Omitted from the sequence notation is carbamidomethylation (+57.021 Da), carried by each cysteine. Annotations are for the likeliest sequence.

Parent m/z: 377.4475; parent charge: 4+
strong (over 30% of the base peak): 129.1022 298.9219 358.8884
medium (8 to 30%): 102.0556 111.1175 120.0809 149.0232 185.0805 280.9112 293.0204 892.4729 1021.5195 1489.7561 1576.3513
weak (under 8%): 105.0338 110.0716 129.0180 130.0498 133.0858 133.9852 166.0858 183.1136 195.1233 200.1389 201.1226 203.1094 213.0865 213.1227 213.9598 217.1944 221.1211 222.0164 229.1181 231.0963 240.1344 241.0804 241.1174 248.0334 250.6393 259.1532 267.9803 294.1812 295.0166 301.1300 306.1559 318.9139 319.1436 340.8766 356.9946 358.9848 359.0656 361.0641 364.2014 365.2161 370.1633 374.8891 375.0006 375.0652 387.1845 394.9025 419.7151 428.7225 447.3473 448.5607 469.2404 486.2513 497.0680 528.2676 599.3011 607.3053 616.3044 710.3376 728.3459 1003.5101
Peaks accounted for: [(166.0858, "y_1 +F"), (294.1812, "y_2 +K"), (365.2161, "y_3 +A"), (183.1136, "y_3^2+"), (892.4729, "y_7"), (1021.5195, "y_8 +E"), (387.1845, "b_3 +KEE"), (486.2513, "b_4 +V"), (607.3053, "b_10^2+"), (364.2014, "y_6-18^2+"), (1003.5101, "y_8-18"), (616.3044, "y_10-18^2+"), (240.1344, "b_2-18"), (241.1174, "b_2-17"), (370.1633, "b_3-17"), (102.0556, "imm. E"), (110.0716, "imm. H"), (120.0809, "imm. F")]
Rank 1: KEEVEFRSHAKF
Match probability: 0.99
Modified residues: none; Precursor mass error: -1.2 ppm; Explained intensity: 22%; Bond coverage: 6 of 11; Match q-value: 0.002; Organism: Mus musculus; Stretches of unproven order: K1-E3, F6-H9

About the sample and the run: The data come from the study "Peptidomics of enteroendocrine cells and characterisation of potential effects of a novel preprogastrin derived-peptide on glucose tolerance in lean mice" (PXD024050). This one is from Mus musculus. Was there a digestion step? No, the peptides were measured without protease treatment. These spectra were measured on Q Exactive.